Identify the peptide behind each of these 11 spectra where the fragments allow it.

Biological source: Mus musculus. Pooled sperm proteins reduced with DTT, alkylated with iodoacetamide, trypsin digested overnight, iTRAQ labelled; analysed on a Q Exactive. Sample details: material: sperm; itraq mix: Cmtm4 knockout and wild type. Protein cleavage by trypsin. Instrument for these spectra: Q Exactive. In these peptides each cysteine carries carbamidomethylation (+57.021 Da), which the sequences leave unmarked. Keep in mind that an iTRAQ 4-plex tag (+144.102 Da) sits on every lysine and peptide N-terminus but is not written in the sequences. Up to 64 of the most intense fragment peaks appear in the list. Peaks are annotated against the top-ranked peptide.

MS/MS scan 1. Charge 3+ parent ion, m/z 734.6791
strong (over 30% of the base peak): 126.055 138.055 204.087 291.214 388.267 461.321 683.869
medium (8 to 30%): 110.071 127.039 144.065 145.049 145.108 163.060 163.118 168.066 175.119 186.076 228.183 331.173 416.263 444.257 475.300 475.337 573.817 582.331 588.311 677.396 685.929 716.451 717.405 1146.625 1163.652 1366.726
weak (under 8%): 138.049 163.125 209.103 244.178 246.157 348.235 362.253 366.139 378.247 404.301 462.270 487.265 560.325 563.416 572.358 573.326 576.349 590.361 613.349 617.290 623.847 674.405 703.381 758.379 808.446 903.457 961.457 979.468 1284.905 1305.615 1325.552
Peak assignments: 138.055 -> oxonium HexNAc fragment, 144.065 -> oxonium HexNAc fragment, 145.108 -> intact tag, 168.066 -> oxonium HexNAc-2H2O, 186.076 -> oxonium HexNAc-H2O, 204.087 -> oxonium HexNAc, 244.178 -> b1, 291.214 -> y1, 366.139 -> oxonium HexHexNAc, 388.267 -> y2, 475.300 -> y3, 487.265 -> b3, 576.349 -> y4, 582.331 -> Y0^2, 588.311 -> b4, 677.396 -> y5, 683.869 -> Y1^2, 758.379 -> b6-18, 903.457 -> y7-17, 1163.652 -> Y0, 1366.726 -> Y1
Peptide: VENTTSPK, glycosylated (about 1038 Da of glycan, composition uncertain) (prob. 0.90)
Measured neutral mass: 2201.015 Da

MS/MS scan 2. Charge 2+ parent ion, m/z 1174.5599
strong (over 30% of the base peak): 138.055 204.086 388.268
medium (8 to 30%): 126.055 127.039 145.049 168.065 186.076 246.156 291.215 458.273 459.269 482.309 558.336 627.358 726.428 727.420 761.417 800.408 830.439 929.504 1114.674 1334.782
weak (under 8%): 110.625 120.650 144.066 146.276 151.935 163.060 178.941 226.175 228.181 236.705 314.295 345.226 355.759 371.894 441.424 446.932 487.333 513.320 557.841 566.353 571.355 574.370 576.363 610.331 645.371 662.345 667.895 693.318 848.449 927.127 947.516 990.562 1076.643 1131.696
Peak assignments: 138.055 -> oxonium HexNAc fragment, 144.066 -> oxonium HexNAc fragment, 168.065 -> oxonium HexNAc-2H2O, 186.076 -> oxonium HexNAc-H2O, 204.086 -> oxonium HexNAc, 246.156 -> b1, 291.215 -> y1, 345.226 -> b2, 388.268 -> y2, 459.269 -> b3, 487.333 -> y3, 558.336 -> b4, 566.353 -> Y0^2, 574.370 -> y4, 627.358 -> b5-18, 645.371 -> b5, 667.895 -> Y1^2, 726.428 -> b6-18, 727.420 -> b6-17, 1131.696 -> Y0, 1334.782 -> Y1
Peptide: TVN[Glycan:HexNAc2Hex5]VSVPK (prob. 0.90)
Modifications: an N-glycan of composition HexNAc2Hex5 on N3; Bonds covered: 7 of 7; Protein match: Lipid scramblase CLPTM1L (Clptm1l, Q8BXA5); Measured neutral mass: 2347.105 Da; Order not fixed by the main ion series: none

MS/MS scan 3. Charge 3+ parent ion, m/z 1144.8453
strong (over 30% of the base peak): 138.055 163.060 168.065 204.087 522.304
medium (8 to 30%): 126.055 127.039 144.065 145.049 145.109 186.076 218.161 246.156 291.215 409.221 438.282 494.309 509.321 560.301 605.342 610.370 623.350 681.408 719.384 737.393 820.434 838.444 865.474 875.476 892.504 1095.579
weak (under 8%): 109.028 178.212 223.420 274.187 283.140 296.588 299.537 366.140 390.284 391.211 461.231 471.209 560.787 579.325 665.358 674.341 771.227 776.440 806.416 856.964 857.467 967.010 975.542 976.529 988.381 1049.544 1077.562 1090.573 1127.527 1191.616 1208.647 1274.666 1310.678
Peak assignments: 138.055 -> oxonium HexNAc fragment, 144.065 -> oxonium HexNAc fragment, 145.109 -> intact tag, 168.065 -> oxonium HexNAc-2H2O, 186.076 -> oxonium HexNAc-H2O, 204.087 -> oxonium HexNAc, 218.161 -> a1, 246.156 -> b1, 274.187 -> y1-17, 283.140 -> internal-PNA, 291.215 -> y1, 366.140 -> oxonium HexHexNAc, 391.211 -> b2-18, 409.221 -> b2, 438.282 -> y2, 494.309 -> a3, 509.321 -> y3, 522.304 -> b3, 605.342 -> b4-18, 610.370 -> y4, 623.350 -> b4, 681.408 -> y5, 719.384 -> b5-18, 737.393 -> b5, 820.434 -> b6-18, 838.444 -> b6, 865.474 -> Y0^2, 875.476 -> y7-17, 892.504 -> y7, 967.010 -> Y1^2, 975.542 -> y8-18, 976.529 -> y8-17, 1049.544 -> b8, 1090.573 -> y9-17, 1191.616 -> y10-17, 1208.647 -> y10, 1274.666 -> b11-18
Peptide: TYLTNTPN[Glycan:HexNAc2Hex8]ATAFK (prob. 0.90)
Modifications: an N-glycan of composition HexNAc2Hex8 on N8; Bonds covered: 11 of 12; Protein match: Nuclear pore membrane glycoprotein 210-like (Nup210l, Q9D2F7); Measured neutral mass: 3431.514 Da; Order not fixed by the main ion series: P7-N8

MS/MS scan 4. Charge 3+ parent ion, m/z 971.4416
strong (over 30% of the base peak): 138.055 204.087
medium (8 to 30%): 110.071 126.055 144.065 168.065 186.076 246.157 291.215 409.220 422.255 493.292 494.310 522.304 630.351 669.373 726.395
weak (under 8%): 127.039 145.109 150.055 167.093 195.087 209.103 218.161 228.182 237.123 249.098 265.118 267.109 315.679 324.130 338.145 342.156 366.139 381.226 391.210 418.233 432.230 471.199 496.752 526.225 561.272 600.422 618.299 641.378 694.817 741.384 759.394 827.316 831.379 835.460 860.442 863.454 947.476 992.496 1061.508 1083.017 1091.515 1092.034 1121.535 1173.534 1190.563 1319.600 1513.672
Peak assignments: -
Peptide: no confident match
Measured neutral mass: 2911.303 Da

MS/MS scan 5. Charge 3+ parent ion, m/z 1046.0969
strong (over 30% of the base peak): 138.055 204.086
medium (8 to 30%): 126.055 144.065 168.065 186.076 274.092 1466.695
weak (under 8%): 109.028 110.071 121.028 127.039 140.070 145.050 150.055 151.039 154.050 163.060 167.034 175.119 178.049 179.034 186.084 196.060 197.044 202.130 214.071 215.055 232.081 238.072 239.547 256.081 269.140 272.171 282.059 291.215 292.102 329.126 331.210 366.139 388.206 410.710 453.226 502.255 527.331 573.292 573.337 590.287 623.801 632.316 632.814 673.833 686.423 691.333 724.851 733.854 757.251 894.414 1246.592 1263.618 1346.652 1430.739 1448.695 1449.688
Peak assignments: 110.071 -> Imm-H, 138.055 -> oxonium HexNAc fragment, 144.065 -> oxonium HexNAc fragment, 168.065 -> oxonium HexNAc-2H2O, 175.119 -> y1, 186.076 -> oxonium HexNAc-H2O, 202.130 -> b1, 204.086 -> oxonium HexNAc, 274.092 -> oxonium NeuAc-H2O, 292.102 -> oxonium NeuAc, 366.139 -> oxonium HexHexNAc, 388.206 -> b2, 453.226 -> y3, 502.255 -> b3, 573.292 -> b4, 590.287 -> y4, 632.316 -> Y0^2, 691.333 -> y5, 733.854 -> Y1^2, 1263.618 -> Y0, 1466.695 -> Y1
Peptide: GWN[Glycan:HexNAc3Hex6NeuAc1]ATHMFR (prob. 0.90)
Modifications: an N-glycan of composition HexNAc3Hex6NeuAc1 on N3; Bonds covered: 7 of 8; Protein match: Angiotensin-converting enzyme (Ace, P09470); Measured neutral mass: 3135.269 Da; Order not fixed by the main ion series: M7-F8

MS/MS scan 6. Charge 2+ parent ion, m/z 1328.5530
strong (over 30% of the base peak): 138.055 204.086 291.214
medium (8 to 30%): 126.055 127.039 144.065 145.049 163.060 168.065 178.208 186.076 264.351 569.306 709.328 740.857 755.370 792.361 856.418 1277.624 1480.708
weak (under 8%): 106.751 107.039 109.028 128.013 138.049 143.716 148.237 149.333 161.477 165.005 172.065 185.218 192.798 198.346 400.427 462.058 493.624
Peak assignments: 138.055 -> oxonium HexNAc fragment, 144.065 -> oxonium HexNAc fragment, 168.065 -> oxonium HexNAc-2H2O, 186.076 -> oxonium HexNAc-H2O, 204.086 -> oxonium HexNAc, 291.214 -> y1, 569.306 -> y3, 709.328 -> b5, 740.857 -> Y1^2, 755.370 -> y5, 856.418 -> y6, 1277.624 -> Y0, 1480.708 -> Y1
Peptide: N[Glycan:HexNAc2Hex6]YTADYDK (prob. 0.90)
Modifications: an N-glycan of composition HexNAc2Hex6 on N1; Bonds covered: 4 of 7; Measured neutral mass: 2655.091 Da; Order not fixed by the main ion series: N1-Y2, A4-D5, Y6-D7

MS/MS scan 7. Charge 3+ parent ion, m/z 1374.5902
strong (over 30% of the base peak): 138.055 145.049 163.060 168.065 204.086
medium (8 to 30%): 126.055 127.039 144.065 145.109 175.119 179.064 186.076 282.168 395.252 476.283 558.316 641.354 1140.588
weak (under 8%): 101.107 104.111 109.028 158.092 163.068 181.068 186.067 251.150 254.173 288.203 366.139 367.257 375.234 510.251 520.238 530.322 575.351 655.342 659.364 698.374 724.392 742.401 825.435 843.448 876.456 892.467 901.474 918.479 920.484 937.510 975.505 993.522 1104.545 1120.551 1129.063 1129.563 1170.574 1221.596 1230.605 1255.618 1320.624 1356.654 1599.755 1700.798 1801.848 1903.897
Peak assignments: 138.055 -> oxonium HexNAc fragment, 144.065 -> oxonium HexNAc fragment, 145.109 -> intact tag, 158.092 -> y1-17, 168.065 -> oxonium HexNAc-2H2O, 175.119 -> y1, 186.076 -> oxonium HexNAc-H2O, 204.086 -> oxonium HexNAc, 254.173 -> a1, 282.168 -> b1, 288.203 -> y2, 366.139 -> oxonium HexHexNAc, 367.257 -> a2, 375.234 -> y3, 395.252 -> b2, 476.283 -> y4, 530.322 -> a3, 558.316 -> b3, 575.351 -> y5, 641.354 -> b4-18, 659.364 -> b4, 742.401 -> b5-18, 843.448 -> b6-18, 918.479 -> b7, 920.484 -> y8-17, 937.510 -> y8, 975.505 -> b8, 1104.545 -> b9, 1129.063 -> Y0^2, 1129.563 -> Y0^2+i, 1230.605 -> Y1^2, 1320.624 -> b11
Peptide: HLYTTTGGETDFTN[Glycan:HexNAc2Hex9]VTSLR (prob. 0.90)
Modifications: an N-glycan of composition HexNAc2Hex9 on N14; Bonds covered: 13 of 18; Protein match: Sortilin (Sort1, Q6PHU5); Measured neutral mass: 4120.749 Da; Order not fixed by the main ion series: T5-G7, T10-D11, F12-N14

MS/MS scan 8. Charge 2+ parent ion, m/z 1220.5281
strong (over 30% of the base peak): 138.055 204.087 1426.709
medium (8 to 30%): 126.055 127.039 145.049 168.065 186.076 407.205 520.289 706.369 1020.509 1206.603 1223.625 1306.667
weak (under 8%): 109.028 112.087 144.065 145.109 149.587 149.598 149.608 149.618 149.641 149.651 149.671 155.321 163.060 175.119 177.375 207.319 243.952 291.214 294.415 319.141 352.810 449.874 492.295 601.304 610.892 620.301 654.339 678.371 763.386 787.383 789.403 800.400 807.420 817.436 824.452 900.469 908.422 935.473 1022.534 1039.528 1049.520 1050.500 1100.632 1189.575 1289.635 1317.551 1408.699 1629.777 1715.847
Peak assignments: 112.087 -> Imm-R-17, 138.055 -> oxonium HexNAc fragment, 144.065 -> oxonium HexNAc fragment, 145.109 -> intact tag, 168.065 -> oxonium HexNAc-2H2O, 175.119 -> y1, 186.076 -> oxonium HexNAc-H2O, 204.087 -> oxonium HexNAc, 407.205 -> b2, 492.295 -> a3, 520.289 -> b3, 678.371 -> a4, 706.369 -> b4, 789.403 -> b5-18, 800.400 -> y6-17, 807.420 -> b5, 817.436 -> y6, 935.473 -> b6, 1049.520 -> b7, 1223.625 -> Y0, 1426.709 -> Y1, 1629.777 -> Y2
Peptide: FDLWTQN[Glycan:HexNAc2Hex5]R (prob. 0.90)
Modifications: an N-glycan of composition HexNAc2Hex5 on N7; Bonds covered: 6 of 7; Protein match: Prostate and testis expressed protein 13 (Pate13, D3YWX3); Measured neutral mass: 2439.042 Da; Order not fixed by the main ion series: F1-D2

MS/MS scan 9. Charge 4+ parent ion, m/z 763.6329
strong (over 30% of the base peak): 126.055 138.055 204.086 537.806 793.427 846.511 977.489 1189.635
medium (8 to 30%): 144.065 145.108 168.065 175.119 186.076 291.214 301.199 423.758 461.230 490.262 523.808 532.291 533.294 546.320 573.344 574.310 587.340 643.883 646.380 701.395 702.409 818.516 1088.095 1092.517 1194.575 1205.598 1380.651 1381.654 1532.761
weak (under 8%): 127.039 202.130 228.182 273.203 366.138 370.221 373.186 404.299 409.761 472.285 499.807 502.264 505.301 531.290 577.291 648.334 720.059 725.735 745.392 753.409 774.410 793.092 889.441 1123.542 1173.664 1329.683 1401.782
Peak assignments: -
Peptide: no peptide assigned
Measured neutral mass: 3050.502 Da

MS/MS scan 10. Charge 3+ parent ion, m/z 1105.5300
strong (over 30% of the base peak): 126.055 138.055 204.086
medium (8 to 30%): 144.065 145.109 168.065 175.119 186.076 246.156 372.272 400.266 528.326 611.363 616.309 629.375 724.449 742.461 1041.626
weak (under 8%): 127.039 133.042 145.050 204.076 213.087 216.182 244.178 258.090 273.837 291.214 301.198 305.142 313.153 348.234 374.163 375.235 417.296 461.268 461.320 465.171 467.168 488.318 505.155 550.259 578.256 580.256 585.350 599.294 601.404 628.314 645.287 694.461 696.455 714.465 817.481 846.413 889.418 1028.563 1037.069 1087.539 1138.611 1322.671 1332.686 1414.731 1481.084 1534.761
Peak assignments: 138.055 -> oxonium HexNAc fragment, 144.065 -> oxonium HexNAc fragment, 145.109 -> intact tag, 168.065 -> oxonium HexNAc-2H2O, 175.119 -> y1, 186.076 -> oxonium HexNAc-H2O, 204.086 -> oxonium HexNAc, 213.087 -> internal-PD, 216.182 -> a1, 244.178 -> b1, 301.198 -> b2, 372.272 -> a3, 375.235 -> y3, 400.266 -> b3, 488.318 -> y4, 528.326 -> b4, 601.404 -> y5, 611.363 -> b5-18, 629.375 -> b5, 714.465 -> a6, 724.449 -> b6-18, 742.461 -> b6, 817.481 -> y7, 1037.069 -> Y0^2, 1138.611 -> Y1^2
Peptide: VGVQTLPDNSTSELLVTR with an N-glycan of about 1241 Da, composition not settled (prob. 0.90)
Measured neutral mass: 3313.568 Da

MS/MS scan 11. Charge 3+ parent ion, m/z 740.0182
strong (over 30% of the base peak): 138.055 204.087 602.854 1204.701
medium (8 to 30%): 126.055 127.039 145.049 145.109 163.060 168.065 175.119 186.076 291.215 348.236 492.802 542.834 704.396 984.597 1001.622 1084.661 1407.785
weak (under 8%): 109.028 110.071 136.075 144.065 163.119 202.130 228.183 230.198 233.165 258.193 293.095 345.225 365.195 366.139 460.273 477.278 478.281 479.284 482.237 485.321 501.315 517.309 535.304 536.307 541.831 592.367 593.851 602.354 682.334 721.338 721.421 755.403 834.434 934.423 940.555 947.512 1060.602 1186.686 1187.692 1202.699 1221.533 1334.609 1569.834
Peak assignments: 138.055 -> oxonium HexNAc fragment, 144.065 -> oxonium HexNAc fragment, 145.109 -> intact tag, 168.065 -> oxonium HexNAc-2H2O, 175.119 -> y1, 186.076 -> oxonium HexNAc-H2O, 204.087 -> oxonium HexNAc, 230.198 -> a1, 258.193 -> b1, 366.139 -> oxonium HexHexNAc, 485.321 -> b3, 501.315 -> Y0^2, 517.309 -> y4, 602.854 -> Y1^2, 704.396 -> Y2^2, 1001.622 -> Y0, 1204.701 -> Y1, 1407.785 -> Y2, 1569.834 -> Y3
Peptide: LLN[Glycan:HexNAc2Hex5]QTLR (prob. 0.90)
Modifications: an N-glycan of composition HexNAc2Hex5 on N3; Bonds covered: 3 of 6; Protein match: Prenylcysteine oxidase 1 (Pcyox1, Q9CQF9); Measured neutral mass: 2217.033 Da; Order not fixed by the main ion series: L2-N3, Q4-L6